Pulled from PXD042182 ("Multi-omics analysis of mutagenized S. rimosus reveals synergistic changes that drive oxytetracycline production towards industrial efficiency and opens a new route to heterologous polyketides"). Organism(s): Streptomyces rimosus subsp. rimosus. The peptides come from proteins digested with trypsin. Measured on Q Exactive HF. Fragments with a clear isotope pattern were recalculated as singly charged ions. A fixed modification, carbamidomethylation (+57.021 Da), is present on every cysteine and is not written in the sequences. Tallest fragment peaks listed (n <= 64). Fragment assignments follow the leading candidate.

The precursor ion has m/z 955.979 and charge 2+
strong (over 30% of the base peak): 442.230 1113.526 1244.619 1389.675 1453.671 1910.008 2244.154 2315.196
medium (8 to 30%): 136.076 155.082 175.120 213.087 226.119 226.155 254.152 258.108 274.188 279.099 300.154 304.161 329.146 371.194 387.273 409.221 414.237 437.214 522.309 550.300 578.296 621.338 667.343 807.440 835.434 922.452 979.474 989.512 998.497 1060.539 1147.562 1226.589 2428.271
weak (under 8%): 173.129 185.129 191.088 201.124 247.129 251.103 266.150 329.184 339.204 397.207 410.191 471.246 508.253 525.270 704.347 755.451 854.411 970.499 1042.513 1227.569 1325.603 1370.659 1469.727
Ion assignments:
* 247.129 = y2+ +DI
* 410.191 = y3+ +Y
* 922.452 = y9+
* 979.474 = y10+ +G
* 1147.562 = y12+ +PA
* 1469.727 = y15+ +PQP
* 185.129 = b2+ +LA
* 300.154 = b3+ +D
* 371.194 = b4+ +A
* 442.230 = b5+ +A
* 667.343 = b7+ +PQ
* 989.512 = b11+
* 1244.619 = b14+ +PGT
* 1370.659 = b16-H2O+
* 414.237 = a5+
* 226.119 = internal-PAG
* 258.108 = internal-ADA
* 266.150 = internal-PPA
* 329.146 = internal-ADAA
* 136.076 = Imm-Y
Sequence: LADAAPQPPAGPGTSGLYDI
P(correct): 99%
Alternative assignments: none in contention
Formula: C85H131N21O29
Calculated monoisotopic mass: 1909.9422 Da
Cleavages seen: 11 of 19
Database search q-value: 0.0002
Source protein: KHG/KDPG aldolase (kdgA, A0ABY3YVR6)
Protein positions: 203-222
Species: Streptomyces rimosus
Precursor neutral mass: 1909.943 Da
Order not shown by the fragments: L1-A2, P6-Q7, P9-A10, P12-T14, S15-L17, D19-I20